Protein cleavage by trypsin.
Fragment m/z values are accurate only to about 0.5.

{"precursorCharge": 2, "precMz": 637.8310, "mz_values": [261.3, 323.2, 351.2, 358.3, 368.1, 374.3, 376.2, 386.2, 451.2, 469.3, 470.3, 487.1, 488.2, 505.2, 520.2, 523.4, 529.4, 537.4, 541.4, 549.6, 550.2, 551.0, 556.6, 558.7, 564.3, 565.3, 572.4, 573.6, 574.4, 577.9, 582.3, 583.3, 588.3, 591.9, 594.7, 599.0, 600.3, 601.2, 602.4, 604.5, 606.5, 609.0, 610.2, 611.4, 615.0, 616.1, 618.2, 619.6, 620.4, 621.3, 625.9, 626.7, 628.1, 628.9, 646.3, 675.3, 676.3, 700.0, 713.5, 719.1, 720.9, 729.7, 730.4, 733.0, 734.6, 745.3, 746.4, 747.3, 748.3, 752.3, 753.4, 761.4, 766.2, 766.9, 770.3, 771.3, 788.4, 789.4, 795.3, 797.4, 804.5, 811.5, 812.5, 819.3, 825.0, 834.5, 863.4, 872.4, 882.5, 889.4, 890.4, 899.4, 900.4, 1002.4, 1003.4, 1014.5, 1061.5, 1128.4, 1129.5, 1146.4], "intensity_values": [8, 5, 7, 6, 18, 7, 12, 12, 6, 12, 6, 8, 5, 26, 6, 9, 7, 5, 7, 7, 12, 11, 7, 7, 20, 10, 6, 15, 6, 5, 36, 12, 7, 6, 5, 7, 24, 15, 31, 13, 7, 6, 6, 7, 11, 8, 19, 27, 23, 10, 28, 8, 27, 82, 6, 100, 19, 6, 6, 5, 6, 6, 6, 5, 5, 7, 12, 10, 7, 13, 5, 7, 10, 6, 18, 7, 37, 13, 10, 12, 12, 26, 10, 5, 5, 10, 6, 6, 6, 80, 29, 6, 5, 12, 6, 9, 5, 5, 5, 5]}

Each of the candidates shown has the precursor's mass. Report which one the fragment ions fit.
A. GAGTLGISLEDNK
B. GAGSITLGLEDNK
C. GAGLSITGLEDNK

B. b and y ions matched to peaks: 11 for A, 18 for B and 15 for C.

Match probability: 99%
Interpreted peaks: 368.1 is b5-H2O, 376.2 is y3, 386.2 is b5, 469.3 is b6-H2O, 487.1 is b6 or y4-H2O, 505.2 is y4, 582.3 is b7-H2O, 583.3 is b7-H2O iso1, 600.3 is b7, 618.2 is y5, 628.9 is precursor-H2O++, 675.3 is y6, 676.3 is y6 iso1, 752.3 is b9-H2O, 753.4 is b9-H2O iso1, 770.3 is b9 or y7-H2O, 788.4 is y7, 789.4 is y7 iso1, 872.4 is y8-NH3, 889.4 is y8, 890.4 is y8 iso1, 899.4 is b10, 1002.4 is y9, 1003.4 is y9 iso1, 1014.5 is b11, 1128.4 is b12, 1129.5 is y11-NH3